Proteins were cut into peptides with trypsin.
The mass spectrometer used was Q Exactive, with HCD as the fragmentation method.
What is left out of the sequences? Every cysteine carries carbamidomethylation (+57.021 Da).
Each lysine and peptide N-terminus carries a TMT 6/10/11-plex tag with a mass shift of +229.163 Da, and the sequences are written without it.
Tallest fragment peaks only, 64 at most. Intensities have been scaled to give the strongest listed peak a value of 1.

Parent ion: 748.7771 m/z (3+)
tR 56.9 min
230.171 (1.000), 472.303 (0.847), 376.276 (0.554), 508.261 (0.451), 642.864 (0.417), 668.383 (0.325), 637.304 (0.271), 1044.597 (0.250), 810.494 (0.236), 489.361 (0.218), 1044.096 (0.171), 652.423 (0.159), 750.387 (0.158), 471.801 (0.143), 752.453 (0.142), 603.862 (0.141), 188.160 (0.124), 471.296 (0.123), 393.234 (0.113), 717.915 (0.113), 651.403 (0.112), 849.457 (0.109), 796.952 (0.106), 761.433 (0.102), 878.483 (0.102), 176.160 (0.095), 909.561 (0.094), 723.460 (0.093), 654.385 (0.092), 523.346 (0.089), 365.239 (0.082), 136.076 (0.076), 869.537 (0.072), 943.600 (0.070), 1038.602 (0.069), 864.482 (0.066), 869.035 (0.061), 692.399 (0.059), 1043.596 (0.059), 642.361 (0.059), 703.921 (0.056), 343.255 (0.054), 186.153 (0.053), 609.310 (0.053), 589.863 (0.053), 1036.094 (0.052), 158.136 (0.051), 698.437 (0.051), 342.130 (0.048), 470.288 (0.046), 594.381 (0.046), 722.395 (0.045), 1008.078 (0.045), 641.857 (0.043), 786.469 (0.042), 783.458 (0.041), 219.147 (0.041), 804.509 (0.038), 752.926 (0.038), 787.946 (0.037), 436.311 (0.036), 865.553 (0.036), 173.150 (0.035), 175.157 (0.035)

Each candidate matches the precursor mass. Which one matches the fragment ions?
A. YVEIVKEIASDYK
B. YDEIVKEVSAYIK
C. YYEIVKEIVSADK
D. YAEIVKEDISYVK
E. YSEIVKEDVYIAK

Answer: B, YDEIVKEVSAYIK.

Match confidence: near certain, 99%
Ions assigned:
376.276,y1 +K
489.361,y2 +I
652.423,y3 +Y
723.460,y4 +A
810.494,y5 +S
909.561,y6 +V
1038.602,y7 +E
698.437,y8++ +K
804.509,y10++ +IV
869.035,y11++ +E
393.234,b1 +Y
508.261,b2 +D
637.304,b3 +E
750.387,b4 +I
849.457,b5 +V
603.862,b6++ +K
668.383,b7++ +E
717.915,b8++ +V
761.433,b9++ +S
796.952,b10++ +A
878.483,b11++ +Y
752.926,b9-NH3++
787.946,b10-H2O++
365.239,a1
609.310,a3
722.395,a4
136.076,immonium Y
230.171,intact tag
869.537,y11++ iso1